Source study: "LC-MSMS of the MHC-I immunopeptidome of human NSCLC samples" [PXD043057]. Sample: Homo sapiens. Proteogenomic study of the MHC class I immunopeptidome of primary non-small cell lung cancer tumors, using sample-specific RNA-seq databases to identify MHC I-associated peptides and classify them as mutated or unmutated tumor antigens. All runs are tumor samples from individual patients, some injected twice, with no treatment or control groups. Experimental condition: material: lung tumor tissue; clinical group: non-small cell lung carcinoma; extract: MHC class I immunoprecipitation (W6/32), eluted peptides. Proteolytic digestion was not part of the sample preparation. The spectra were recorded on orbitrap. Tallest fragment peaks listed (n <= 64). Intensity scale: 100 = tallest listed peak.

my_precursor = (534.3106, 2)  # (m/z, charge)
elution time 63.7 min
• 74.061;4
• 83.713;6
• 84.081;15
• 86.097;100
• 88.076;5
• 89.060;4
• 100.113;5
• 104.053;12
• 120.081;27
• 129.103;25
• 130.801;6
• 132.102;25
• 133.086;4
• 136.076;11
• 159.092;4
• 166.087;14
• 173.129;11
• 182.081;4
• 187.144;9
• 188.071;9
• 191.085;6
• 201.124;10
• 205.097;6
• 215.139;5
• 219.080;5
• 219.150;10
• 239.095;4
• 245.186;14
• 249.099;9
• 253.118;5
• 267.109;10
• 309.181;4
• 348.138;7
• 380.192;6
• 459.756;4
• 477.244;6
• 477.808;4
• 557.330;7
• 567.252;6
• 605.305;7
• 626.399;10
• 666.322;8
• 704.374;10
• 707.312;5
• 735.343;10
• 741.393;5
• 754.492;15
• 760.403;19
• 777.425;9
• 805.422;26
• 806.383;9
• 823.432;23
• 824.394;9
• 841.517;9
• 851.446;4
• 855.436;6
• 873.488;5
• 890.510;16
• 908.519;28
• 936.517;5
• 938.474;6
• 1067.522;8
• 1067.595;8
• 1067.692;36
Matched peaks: 84.081 (immonium K-NH3), 86.097 (immonium L/I), 132.102 (y1), 245.186 (y2), 249.099 (b2-H2O), 267.109 (b2), 380.192 (b3), 459.756 (b8-H2O 2+), 805.422 (b7-H2O), 823.432 (b7), 908.519 (a8), 936.517 (b8)
Candidate: EHLKSDLLL
Estimated confidence: highly likely, 95%
Elemental formula: C48H82N12O15; Mass error: +4.1 ppm; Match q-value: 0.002; Neutral mass: 1066.607 Da; Residues whose order the peaks leave open: E1-H2, K4-L7
Likely interfering peptide: MSFVQKGSW (2+), giving 205.097 (y1), 219.080 (b2), 477.244 (y4), 605.305 (y5), 704.374 (y6), 851.446 (y7), 938.474 (y8)